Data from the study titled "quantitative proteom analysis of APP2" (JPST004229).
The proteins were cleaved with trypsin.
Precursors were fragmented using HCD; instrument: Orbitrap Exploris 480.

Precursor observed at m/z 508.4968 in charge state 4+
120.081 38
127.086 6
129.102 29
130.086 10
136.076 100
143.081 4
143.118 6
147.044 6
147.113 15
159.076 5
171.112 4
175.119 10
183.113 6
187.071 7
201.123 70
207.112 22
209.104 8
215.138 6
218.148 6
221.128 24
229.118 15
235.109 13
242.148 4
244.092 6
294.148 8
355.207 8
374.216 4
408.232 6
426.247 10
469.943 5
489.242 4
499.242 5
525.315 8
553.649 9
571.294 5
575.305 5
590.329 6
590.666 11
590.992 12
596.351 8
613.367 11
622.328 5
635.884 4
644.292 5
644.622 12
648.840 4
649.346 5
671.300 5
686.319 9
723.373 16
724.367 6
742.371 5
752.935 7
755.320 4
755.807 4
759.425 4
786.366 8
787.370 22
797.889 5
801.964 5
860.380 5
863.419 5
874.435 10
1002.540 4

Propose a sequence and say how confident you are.
YAADQDAFFKDYAVAHAK
Est. probability: 99%

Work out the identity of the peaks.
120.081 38 imm F
127.086 6 unassigned
129.102 29 y1-H2O
130.086 10 y1-NH3
136.076 100 imm Y
143.081 4 internal AA
143.118 6 internal AV-CO
147.044 6 unassigned
147.113 15 y1
159.076 5 internal AD-CO
171.112 4 internal AV
175.119 10 unassigned
183.113 6 unassigned
187.071 7 internal AD
201.123 70 y2-NH3
207.112 22 a2
209.104 8 internal AH
215.138 6 unassigned
218.148 6 y2
221.128 24 unassigned
229.118 15 unassigned
235.109 13 b2
242.148 4 internal AVA
244.092 6 internal DQ
294.148 8 unassigned
355.207 8 y3
374.216 4 unassigned
408.232 6 unassigned
426.247 10 y4
469.943 5 unassigned
489.242 4 unassigned
499.242 5 unassigned
525.315 8 y5
553.649 9 unassigned
571.294 5 unassigned
575.305 5 y10++
590.329 6 unassigned
590.666 11 unassigned
590.992 12 unassigned
596.351 8 y6
613.367 11 unassigned
622.328 5 unassigned
635.884 4 unassigned
644.292 5 unassigned
644.622 12 unassigned
648.840 4 y11++
649.346 5 y11++ 13C
671.300 5 unassigned
686.319 9 unassigned
723.373 16 unassigned
724.367 6 unassigned
742.371 5 unassigned
752.935 7 unassigned
755.320 4 unassigned
755.807 4 unassigned
759.425 4 y7
786.366 8 unassigned
787.370 22 unassigned
797.889 5 unassigned
801.964 5 unassigned
860.380 5 unassigned
863.419 5 y15++
874.435 10 y8
1002.540 4 y9

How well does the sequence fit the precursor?
The theoretical m/z is 508.4956, which gives an error of +2.3 ppm.

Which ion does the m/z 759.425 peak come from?
m/z 759.425 is due to y7, that is, the last 7 residues (YAVAHAK), charge 1+.

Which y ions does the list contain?
y1, y2, y3, y4, y5, y6, y7, y8, y9, y10, y11 and y15.

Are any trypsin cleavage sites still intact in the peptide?
Missed cleavage count: 1; located after K10.